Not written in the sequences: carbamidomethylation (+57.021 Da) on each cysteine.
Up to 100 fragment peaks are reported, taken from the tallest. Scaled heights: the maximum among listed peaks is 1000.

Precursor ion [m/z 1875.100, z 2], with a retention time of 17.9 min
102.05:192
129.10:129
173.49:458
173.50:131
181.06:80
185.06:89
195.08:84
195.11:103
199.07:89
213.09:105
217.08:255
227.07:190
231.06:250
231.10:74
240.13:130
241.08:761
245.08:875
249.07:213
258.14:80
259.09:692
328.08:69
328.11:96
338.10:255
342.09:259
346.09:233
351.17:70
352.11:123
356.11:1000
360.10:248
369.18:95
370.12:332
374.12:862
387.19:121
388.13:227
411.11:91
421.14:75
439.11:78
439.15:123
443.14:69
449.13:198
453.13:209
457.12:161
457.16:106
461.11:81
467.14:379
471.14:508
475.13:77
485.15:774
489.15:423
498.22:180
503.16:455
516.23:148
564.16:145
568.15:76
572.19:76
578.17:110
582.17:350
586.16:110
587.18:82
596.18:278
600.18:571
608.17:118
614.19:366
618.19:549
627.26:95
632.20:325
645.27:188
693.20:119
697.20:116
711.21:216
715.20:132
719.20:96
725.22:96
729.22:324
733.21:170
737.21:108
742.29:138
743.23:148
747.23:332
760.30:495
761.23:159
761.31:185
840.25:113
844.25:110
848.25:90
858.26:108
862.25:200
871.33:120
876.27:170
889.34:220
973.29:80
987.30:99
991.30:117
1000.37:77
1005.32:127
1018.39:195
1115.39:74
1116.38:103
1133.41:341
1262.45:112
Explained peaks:
ion	m/z
y2	249.07
y5	608.17
y6	737.21
b2	258.14
b3	387.19
b4	516.23
b5	645.27
b6	760.30
b7	889.34
b8	1018.39
b9	1133.41
b10	1262.45
y2-18	231.06
y3-18	346.09
y4-18	461.11
y6-18	719.20
y7-18	848.25
b2-18	240.13
b3-18	369.18
b4-18	498.22
b5-18	627.26
b6-18	742.29
b7-18	871.33
b8-18	1000.37
b9-18	1115.39
b9-17	1116.38
imm E	102.05
Peptide matches:
1. KEEEEDEEDEEDEEEEEDEEDEDEEEDDDD (85%)
2. EKEEEDEEDEEDEEEEEDEEDEDEEEDDDD (5%)
PTMs: none; Cleavage: one end was not made by the enzyme; Stretches of unproven order: K1-E2, E11-E24, E26-D28

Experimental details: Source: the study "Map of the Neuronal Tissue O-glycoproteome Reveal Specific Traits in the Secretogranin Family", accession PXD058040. The sample derives from Homo sapiens. The study maps GalNAc-type O-glycosylation and glycosaminoglycan (GAG) attachment sites on neuronal proteins. These runs analyse GAG-glycopeptides from the secretome of wild-type SH-SY5Y neuroblastoma cells, used to identify GAG attachment sites, for example on Chromogranin A. Sample conditions: strain: SH-SY5Y; material: conditioned culture medium (secretome); genotype: wild type; medium: serum-free RPMI. Cleaved with trypsin. MS/MS on Orbitrap Fusion, fragmentation by HCD.